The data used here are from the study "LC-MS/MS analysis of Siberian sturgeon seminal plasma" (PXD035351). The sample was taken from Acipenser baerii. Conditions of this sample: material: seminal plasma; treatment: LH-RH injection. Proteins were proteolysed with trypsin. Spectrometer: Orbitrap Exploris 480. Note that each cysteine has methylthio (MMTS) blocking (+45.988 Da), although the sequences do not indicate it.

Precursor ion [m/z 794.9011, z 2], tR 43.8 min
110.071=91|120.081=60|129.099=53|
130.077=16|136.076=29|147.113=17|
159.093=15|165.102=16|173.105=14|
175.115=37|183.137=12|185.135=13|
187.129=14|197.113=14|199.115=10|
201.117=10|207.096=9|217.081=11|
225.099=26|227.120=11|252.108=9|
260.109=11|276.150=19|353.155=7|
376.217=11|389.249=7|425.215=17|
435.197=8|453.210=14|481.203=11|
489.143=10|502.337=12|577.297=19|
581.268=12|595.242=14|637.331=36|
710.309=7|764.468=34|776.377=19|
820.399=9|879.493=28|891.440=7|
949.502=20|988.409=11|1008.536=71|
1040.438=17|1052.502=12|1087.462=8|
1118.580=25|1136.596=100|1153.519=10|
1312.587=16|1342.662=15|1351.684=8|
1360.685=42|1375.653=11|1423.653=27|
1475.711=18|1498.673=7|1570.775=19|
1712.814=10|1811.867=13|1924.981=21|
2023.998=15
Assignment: IDSHQEDYVLTLR, probability 99%
Modified residues: none | Formula: C69H109N19O24 | Precursor error: -1.0 ppm | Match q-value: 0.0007 | Source protein: Cytosolic non-specific dipeptidase (CNDP2, A0AAD8GFU1) | Position in protein: 29-41
Annotation: y9 1136.596, Imm-H 110.071, y8 1008.536, y11 1360.685, y10²⁺ 637.331, y6 764.468, Imm-Y 136.076, y7 879.493, int. SH 225.099, y9-H2O 1118.580, y12 1475.711, a4 425.215, y11-H2O 1342.662, b4 453.210, y4 502.337, b5 581.268, b8 988.409, b9 1087.462, b4-H2O 435.197, y3 389.249, int. SHQ 353.155, b6 710.309